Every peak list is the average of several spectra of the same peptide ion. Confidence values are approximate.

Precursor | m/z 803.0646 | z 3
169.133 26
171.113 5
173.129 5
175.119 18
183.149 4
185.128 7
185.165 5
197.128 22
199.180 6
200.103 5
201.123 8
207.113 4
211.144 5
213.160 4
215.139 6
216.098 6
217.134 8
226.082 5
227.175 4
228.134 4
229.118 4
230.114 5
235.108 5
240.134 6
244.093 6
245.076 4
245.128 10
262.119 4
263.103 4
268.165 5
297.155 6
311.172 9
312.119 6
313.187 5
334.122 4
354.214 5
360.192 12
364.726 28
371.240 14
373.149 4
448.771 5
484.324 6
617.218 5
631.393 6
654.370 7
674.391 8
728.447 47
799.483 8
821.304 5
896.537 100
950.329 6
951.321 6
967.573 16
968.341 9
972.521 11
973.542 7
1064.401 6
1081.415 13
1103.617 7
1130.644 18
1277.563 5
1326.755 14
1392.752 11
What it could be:
1) ENFDEWM[+15.9949]IPVYAPAPFIPVR | 99%
Modifications: oxidation on M7 | Monoisotopic mass: 2406.1718 Da | Share of listed intensity explained: 73% | Organism: Escherichia coli
Peak annotations:
ion	m/z
PV-CO internal	169.13
y1	175.12
IP-CO internal	183.15
PV internal	197.13
YA-CO internal	207.11
IP internal	211.14
a2	216.10
PF-CO internal	217.13
b2-H2O	226.08
YA internal	235.11
APA internal	240.13
b2	244.09
DE internal	245.08
PF internal	245.13
NF internal	262.12
FD internal	263.10
WM[+15.9949] internal	334.12
y3-NH3	354.21
PVY internal	360.19
y6²⁺	364.73
y3	371.24
b3-H2O	373.15
y8²⁺	448.77
y4	484.32
b5-H2O	617.22
y5	631.39
y6	728.45
y7	799.48
b6	821.30
y8	896.54
b7-H2O	950.33
b7-NH3	951.32
y9	967.57
b7	968.34
b8-NH3	1064.40
y10	1130.64
y12	1326.76

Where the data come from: Taxon: Escherichia coli. Fragmentation mode: HCD.